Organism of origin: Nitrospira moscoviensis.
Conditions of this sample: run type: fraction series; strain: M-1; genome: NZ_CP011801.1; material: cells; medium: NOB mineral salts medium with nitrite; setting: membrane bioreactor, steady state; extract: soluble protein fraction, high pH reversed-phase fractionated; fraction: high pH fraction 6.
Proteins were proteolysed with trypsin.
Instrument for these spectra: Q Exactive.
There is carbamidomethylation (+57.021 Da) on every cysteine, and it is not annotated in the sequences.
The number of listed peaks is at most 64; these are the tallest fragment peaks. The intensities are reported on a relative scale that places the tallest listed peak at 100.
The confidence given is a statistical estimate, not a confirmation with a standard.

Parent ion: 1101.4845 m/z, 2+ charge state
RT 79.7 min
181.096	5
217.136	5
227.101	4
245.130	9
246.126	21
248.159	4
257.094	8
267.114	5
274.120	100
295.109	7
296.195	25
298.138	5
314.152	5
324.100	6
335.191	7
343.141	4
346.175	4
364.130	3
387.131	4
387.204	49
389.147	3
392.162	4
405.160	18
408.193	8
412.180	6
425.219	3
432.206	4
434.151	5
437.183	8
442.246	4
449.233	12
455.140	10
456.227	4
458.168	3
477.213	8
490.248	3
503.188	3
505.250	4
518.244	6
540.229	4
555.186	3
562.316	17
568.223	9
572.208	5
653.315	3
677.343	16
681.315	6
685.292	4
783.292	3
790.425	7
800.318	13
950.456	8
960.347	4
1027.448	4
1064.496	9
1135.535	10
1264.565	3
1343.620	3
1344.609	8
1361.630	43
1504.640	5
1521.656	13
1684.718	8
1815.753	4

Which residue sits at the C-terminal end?
Lysine, i.e. K.

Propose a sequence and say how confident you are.
  LCIMYCPEANCLDLNSTK [99%]

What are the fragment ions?
int. IM-CO at 217.136 | int. PE at 227.101 | int. IM at 245.130 | a2 at 246.126 | y2 at 248.159 | int. MY-CO at 267.114 | b2 at 274.120 | int. MY at 295.109 | int. PEA at 298.138 | int. YC at 324.100 | y3 at 335.191 | int. CPE at 387.131 | b3 at 387.204 | int. CLD at 389.147 | int. CIM at 405.160 | int. IMY at 408.193 | int. PEAN at 412.180 | y4-NH3 at 432.206 | y4 at 449.233 | int. MYC at 455.140 | int. CPEA at 458.168 | a4 at 490.248 | int. NCLD at 503.188 | b4 at 518.244 | y5 at 562.316 | int. CIMY at 568.223 | int. PEANC at 572.208 | y6 at 677.343 | int. PEANCL at 685.292 | y7 at 790.425 | y8 at 950.456 | y9 at 1064.496 | y10 at 1135.535 | y12-H2O at 1343.620 | y12-NH3 at 1344.609 | y12 at 1361.630 | y13-NH3 at 1504.640 | y13 at 1521.656 | y14 at 1684.718 | y15 at 1815.753

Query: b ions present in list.
b2, b3 and b4.

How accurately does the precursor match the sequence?
The calculated m/z is 1101.4885, so the error is -3.7 ppm.

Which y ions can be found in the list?
y2, y3, y4, y5, y6, y7, y8, y9, y10, y12, y13, y14 and y15.